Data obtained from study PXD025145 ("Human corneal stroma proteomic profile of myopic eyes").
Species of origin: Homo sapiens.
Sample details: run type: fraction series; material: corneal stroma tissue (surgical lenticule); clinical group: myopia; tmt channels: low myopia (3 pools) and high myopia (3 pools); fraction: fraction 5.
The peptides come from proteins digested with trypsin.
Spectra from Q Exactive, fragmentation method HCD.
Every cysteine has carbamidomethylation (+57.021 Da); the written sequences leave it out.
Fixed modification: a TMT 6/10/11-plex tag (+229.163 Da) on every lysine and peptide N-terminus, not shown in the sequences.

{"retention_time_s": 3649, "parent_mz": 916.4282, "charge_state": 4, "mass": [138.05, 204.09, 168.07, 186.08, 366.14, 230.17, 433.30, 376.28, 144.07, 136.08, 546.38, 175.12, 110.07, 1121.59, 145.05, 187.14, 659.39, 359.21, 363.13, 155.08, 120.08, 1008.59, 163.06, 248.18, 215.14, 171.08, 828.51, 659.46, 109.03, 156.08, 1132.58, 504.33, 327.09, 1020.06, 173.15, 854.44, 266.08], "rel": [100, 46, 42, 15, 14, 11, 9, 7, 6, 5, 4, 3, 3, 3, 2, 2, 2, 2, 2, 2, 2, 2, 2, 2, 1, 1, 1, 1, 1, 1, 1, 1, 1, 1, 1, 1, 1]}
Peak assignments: 376.28 is y1; 433.30 is y2; 546.38 is y3; 659.46 is y4; 1008.59 is y7; 359.21 is b1; 138.05 is HexNAc fragment oxonium; 144.07 is HexNAc fragment oxonium; 168.07 is HexNAc-2H2O oxonium; 186.08 is HexNAc-H2O oxonium; 204.09 is HexNAc oxonium; 366.14 is HexHexNAc oxonium; 1020.06 is Y0++; 1121.59 is Y1++; 187.14 is int IT-CO; 215.14 is int IT; 136.08 is imm Y; 230.17 is whole tag
Peptide: EAGN[+1622.5816]ITTDGYEILGK as its M+1 isotope (fairly confident, 90%)
Molecular formula: C146[13C]8H251N23[15N]2O75
Protein: Collagen alpha-1(XII) chain (COL12A1, Q99715)
Protein positions: 2676-2690
Organism: Homo sapiens
Residues whose order the peaks leave open: A2-D8, G9-E11